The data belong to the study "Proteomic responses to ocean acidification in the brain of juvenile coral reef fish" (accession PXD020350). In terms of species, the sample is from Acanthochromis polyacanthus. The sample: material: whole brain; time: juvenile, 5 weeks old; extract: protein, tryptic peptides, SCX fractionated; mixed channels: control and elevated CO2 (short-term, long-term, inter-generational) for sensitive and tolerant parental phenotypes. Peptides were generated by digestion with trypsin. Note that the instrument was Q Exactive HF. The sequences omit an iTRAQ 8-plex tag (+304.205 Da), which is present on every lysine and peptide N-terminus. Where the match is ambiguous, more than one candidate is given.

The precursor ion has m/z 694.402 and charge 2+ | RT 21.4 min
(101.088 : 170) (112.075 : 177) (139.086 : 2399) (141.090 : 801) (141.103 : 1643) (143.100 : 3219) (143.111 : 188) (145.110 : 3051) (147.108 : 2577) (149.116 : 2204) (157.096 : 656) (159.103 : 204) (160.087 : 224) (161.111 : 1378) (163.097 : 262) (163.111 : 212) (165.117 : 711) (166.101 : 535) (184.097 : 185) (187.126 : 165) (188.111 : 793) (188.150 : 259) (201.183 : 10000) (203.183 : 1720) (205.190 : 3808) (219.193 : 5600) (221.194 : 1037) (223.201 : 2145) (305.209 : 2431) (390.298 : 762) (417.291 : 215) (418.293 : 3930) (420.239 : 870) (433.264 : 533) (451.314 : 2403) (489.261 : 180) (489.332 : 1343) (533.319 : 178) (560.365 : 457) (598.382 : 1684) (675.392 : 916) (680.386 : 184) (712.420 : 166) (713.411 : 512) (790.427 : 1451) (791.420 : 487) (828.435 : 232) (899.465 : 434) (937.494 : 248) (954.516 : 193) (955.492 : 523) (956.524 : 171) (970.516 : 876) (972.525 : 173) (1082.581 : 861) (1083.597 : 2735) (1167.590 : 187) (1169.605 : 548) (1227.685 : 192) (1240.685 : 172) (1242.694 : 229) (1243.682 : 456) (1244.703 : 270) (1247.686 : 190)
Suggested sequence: LAADDFK
Estimated probability: 0.99
Elemental formula: C49[13C]14H102N14[15N]2O18 | Calculated mass: 1386.7968 Da | Measured neutral mass: 1386.789 Da | Residues the ladder does not order: none
Annotated peaks: whole tag at 305.209, a1 at 390.298, b1 at 418.293, y1 at 451.314, b2 at 489.332, b3 at 560.365, y2 at 598.382, b4 at 675.392, y3 at 713.411, b5 at 790.427, y4 at 828.435, y5 at 899.465, b6 at 937.494, y6 at 970.516